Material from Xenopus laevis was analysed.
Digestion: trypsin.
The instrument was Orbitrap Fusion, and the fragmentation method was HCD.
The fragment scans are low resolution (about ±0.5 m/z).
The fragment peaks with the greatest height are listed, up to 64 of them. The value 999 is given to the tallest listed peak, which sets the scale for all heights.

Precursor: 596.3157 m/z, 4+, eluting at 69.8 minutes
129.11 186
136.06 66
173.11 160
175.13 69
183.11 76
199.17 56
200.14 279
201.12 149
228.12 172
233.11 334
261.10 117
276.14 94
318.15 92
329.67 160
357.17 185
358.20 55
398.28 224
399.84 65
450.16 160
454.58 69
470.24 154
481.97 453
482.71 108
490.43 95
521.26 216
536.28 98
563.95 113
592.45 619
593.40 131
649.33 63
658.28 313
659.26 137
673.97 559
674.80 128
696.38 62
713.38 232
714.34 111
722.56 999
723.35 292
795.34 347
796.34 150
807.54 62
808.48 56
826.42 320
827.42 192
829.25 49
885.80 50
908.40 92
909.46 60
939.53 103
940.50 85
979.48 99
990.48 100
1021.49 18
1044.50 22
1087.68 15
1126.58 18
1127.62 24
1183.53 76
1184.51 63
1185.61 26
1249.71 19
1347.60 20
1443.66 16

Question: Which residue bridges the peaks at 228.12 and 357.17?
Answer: Peak-to-peak difference 129.05; matches glutamate (E), residue mass 129.04.

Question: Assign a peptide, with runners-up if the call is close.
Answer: NLELKDLLPYGFAIHHAGMSR [very high, 99%]

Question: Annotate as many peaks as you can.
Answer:
175.13	y1
450.16	y4
521.26	y5
261.10	y5++
658.28	y6
329.67	y6++
795.34	y7
398.28	y7++
908.40	y8
454.58	y8++
979.48	y9
490.43	y9++
1126.58	y10
563.95	y10++
1183.53	y11
592.45	y11++
673.97	y12++
1443.66	y13
722.56	y13++
481.97	y13+++
228.12	b2
357.17	b3
470.24	b4
713.38	b6
826.42	b7
939.53	b8
696.38	b6-NH3
200.14	a2
136.06	immonium Y
358.20	b3 13C
659.26	y6 13C
714.34	b6 13C
796.34	y7 13C
827.42	b7 13C
909.46	y8 13C
1184.51	y11 13C